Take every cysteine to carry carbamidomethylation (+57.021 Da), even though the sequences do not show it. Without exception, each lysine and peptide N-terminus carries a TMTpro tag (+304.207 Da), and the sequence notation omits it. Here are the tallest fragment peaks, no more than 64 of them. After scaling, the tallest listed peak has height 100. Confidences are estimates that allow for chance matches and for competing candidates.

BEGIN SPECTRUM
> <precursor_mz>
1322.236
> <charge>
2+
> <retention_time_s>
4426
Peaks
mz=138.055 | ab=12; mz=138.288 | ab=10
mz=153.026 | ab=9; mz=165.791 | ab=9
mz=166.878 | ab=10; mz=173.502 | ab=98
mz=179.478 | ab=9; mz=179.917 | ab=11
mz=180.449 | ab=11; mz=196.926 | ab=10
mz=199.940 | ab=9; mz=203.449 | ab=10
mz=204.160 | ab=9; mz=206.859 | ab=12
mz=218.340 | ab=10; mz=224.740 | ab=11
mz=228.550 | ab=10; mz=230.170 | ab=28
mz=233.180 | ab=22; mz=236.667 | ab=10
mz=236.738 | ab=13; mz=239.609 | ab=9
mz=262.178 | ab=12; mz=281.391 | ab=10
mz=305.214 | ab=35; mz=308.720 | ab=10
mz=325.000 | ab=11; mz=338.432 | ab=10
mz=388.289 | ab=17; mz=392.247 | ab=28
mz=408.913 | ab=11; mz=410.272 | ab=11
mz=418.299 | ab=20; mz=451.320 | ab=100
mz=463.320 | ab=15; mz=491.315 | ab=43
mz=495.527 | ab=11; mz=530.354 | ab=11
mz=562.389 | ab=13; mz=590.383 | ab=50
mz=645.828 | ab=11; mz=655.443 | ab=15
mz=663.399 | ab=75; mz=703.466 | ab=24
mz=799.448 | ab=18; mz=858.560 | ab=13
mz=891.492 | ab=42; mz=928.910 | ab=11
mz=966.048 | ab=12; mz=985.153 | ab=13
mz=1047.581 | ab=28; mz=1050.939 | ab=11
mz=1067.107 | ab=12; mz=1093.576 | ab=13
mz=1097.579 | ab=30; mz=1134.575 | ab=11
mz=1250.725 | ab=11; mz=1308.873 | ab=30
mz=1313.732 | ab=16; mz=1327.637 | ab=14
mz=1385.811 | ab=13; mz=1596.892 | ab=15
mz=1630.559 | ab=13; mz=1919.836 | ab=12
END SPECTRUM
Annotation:
* 305.214 = tag ion
* 392.247 = b1
* 451.320 = y1
* 463.320 = a2
* 491.315 = b2
* 562.389 = a3
* 590.383 = b3
* 663.399 = y3
* 703.466 = b4
* 891.492 = y5
* 1047.581 = y7
* 1596.892 = b12
Call: SVVLMSHLGRPDGVPMPDK
Conf.: 0.90
PTMs: only the fixed ones
Explained intensity: 38%
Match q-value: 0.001
Protein: Phosphoglycerate kinase 1 (Pgk1, P16617)
Neutral mass: 2642.457 Da

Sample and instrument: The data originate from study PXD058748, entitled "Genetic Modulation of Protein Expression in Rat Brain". This one is from Rattus norvegicus. Recorded for this sample: material: whole brain. Proteins were digested with trypsin. Acquisition details: instrument Orbitrap Fusion, fragmentation HCD.